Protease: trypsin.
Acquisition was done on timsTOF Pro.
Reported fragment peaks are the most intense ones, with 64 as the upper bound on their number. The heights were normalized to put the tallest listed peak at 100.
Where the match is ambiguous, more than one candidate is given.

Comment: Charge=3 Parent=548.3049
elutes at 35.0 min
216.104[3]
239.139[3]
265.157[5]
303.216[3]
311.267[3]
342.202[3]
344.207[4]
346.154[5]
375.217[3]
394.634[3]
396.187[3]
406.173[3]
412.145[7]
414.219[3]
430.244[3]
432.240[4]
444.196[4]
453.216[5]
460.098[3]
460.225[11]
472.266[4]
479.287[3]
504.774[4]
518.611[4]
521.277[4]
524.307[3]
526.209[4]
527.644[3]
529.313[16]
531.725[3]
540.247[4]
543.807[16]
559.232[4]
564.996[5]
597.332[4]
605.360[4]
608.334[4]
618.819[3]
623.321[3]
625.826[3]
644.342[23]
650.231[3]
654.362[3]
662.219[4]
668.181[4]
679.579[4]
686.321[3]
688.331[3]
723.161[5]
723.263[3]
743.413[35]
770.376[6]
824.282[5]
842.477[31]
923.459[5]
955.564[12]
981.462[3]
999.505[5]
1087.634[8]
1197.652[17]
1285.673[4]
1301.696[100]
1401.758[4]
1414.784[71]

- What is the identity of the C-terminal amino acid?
  Arginine, symbol R.

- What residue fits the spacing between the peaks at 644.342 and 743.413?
  That is a gap of 99.071, so it matches valine (V) (residue mass 99.068).

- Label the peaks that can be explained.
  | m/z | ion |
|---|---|
| 265.157 | y4++ |
| 303.216 | y2+ |
| 342.202 | b3+ |
| 460.225 | internal-ISQM |
| 472.266 | y12+++ |
| 529.313 | y4+ |
| 543.807 | y9++ |
| 644.342 | y5+ |
| 688.331 | b6+ |
| 743.413 | y6+ |
| 842.477 | y7+ |
| 955.564 | y8+ |
| 1301.696 | y11+ |
| 1414.784 | y12+ |

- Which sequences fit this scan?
  DLISQMLVVDPEKR
Confidence in the match: 99%
Other possibilities: -